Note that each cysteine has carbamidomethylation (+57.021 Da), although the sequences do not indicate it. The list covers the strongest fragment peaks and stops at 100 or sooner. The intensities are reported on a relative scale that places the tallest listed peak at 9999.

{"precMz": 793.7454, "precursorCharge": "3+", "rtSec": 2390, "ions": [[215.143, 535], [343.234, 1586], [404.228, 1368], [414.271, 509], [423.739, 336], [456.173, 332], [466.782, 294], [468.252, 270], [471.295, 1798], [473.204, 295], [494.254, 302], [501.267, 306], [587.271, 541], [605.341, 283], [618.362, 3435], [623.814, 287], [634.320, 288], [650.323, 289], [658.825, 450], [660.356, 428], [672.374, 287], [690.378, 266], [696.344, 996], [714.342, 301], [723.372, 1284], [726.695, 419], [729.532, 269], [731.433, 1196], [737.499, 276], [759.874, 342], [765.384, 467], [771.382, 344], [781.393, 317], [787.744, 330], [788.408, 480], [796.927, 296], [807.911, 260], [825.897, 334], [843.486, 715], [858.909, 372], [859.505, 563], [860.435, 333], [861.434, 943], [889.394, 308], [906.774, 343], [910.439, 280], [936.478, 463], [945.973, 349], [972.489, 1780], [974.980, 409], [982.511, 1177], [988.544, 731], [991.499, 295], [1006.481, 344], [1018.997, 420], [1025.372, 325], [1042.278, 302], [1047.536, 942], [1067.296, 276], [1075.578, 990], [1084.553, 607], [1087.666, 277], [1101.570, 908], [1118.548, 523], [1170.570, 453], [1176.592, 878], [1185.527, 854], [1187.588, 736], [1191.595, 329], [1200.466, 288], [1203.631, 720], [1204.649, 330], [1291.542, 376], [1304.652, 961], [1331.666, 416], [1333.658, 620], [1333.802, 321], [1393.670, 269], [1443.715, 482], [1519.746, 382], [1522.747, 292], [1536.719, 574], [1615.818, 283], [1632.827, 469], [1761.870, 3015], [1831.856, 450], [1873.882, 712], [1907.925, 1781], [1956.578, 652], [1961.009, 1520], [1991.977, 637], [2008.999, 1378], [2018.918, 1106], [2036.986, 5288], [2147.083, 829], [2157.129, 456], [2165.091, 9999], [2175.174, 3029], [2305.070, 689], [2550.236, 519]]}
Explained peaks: 215.143: y(2) +PV, 343.234: y(3) +K, 414.271: y(4) +A, 471.295: y(5) +G, 618.362: y(6) +F, 731.433: y(7) +L, 859.505: y(8) +Q, 988.544: y(9) +E, 1075.578: y(10) +S, 1203.631: y(11) +Q, 723.372: y(13)(2+) +LE, 796.927: y(14)(2+) +F, 2175.174: y(19), 672.374: b(6), 1047.536: b(9) +DFL, 1176.592: b(10) +E, 1304.652: b(11) +Q, 696.344: b(12)(2+) +S, 1761.870: b(15) +EQL, 2036.986: b(18) +FGA, 1018.997: b(18)(2+), 2165.091: b(19) +K, 788.408: y(14)-NH3(2+), 910.439: y(16)-NH3(2+), 2157.129: y(19)-H2O, 945.973: b(16)-H2O(2+), 974.980: b(17)-NH3(2+), 2147.083: b(19)-H2O, 2008.999: a(18), 787.744: prec-H2O(3+), 404.228: int(FGAK)
Ranked matches:
1. GFPIKEDFLEQSEQLFGAKPV (confidence 0.99)
PTMs: none
Molecular formula: C111H167N25O33
Calculated monoisotopic mass: 2378.2158 Da
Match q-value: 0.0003
Cleavage: one end was not made by the enzyme

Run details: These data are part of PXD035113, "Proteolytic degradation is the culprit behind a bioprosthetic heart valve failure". Source species: Homo sapiens. For digestion, trypsin was used. The data come from maXis.